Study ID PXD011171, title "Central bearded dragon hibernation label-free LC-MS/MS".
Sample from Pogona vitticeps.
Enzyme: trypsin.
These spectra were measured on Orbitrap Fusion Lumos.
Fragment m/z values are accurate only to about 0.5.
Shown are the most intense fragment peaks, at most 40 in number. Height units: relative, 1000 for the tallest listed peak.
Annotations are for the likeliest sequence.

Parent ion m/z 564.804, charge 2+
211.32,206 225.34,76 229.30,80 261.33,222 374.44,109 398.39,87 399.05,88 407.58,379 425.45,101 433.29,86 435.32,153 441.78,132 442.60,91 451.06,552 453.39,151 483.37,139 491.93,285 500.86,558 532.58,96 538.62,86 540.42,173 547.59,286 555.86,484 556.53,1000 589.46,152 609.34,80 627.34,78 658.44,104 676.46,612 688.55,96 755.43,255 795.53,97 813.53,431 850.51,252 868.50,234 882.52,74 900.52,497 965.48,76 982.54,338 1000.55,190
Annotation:
229.30,b2
261.33,y2
374.44,y3
407.58,y7^2+
435.32,b4-H2O
441.78,y8-H2O^2+
451.06,y8^2+
453.39,b4
540.42,b5
555.86,parent-H2O^2+
589.46,y5
609.34,b6-H2O
627.34,b6
658.44,y6-H2O
676.46,y6
755.43,b7
795.53,y7-H2O
813.53,y7
850.51,b8-H2O
868.50,b8
882.52,y8-H2O
900.52,y8
965.48,b9-NH3
982.54,b9
Shortlist:
1) (+42.01)-SVSHSSKLNK: 99%
PTMs: acetylation on the N-terminus
Explained intensity: 62%
Cleavages seen: 8 of 9
Protein: Glutamine synthetase (LOC110087437, A0A6J0UVP6)
Observed mass: 1127.593 Da